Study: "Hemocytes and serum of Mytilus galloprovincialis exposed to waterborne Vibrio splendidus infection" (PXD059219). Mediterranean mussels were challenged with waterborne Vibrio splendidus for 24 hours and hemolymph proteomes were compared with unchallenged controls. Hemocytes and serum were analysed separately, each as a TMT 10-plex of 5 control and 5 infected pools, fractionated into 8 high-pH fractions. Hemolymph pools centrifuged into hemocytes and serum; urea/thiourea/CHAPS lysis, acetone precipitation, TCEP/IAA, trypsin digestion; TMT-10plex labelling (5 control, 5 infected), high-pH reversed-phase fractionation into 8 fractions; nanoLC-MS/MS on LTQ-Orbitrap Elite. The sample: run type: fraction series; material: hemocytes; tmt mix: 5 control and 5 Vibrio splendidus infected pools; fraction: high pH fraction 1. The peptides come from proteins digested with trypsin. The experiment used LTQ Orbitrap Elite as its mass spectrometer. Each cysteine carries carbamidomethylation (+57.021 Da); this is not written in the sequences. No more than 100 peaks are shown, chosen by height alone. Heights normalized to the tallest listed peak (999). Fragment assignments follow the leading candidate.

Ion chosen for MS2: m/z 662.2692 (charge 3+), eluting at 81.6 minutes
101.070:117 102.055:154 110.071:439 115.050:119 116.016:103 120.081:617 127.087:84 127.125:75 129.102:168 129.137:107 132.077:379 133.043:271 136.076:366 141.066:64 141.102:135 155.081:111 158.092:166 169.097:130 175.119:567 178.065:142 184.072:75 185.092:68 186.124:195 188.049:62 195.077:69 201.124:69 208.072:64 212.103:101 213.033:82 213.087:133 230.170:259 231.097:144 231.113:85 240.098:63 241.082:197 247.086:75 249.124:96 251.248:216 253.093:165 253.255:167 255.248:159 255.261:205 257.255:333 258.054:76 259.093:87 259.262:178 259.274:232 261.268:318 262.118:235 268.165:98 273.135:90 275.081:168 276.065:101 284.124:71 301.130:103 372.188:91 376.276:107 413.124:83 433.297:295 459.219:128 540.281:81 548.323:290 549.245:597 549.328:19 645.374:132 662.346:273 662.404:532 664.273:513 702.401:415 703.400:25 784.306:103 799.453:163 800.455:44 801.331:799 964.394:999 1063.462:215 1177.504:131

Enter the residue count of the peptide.
15 amino acid residues.

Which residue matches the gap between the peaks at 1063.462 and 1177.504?
For a gap of 114.042, the match is asparagine (N), with residue mass 114.043.

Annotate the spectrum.
y1 (175.119); y4 (549.245); y5 (664.273); y6 (801.331); y7 (964.394); y8 (1063.462); y9 (1177.504); b2 (275.081); y1-17 (158.092); y3-17 (372.188); y6-17 (784.306); b2-17 (258.054); a2 (247.086); int. EE-28 (231.097); int. EE-18 (241.082); int. HD (253.093); int. EE (259.093); int. FN (262.118); int. YH-28 (273.135); int. DC (276.065); int. YH (301.130); int. HDC (413.124); imm(Q) (101.070); imm(E) (102.055); imm(H) (110.071); imm(F) (120.081); imm(C(cam)) (133.043); imm(Y) (136.076)

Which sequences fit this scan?
NCQEEFNVYHDCVDR
Est. probability: 0.99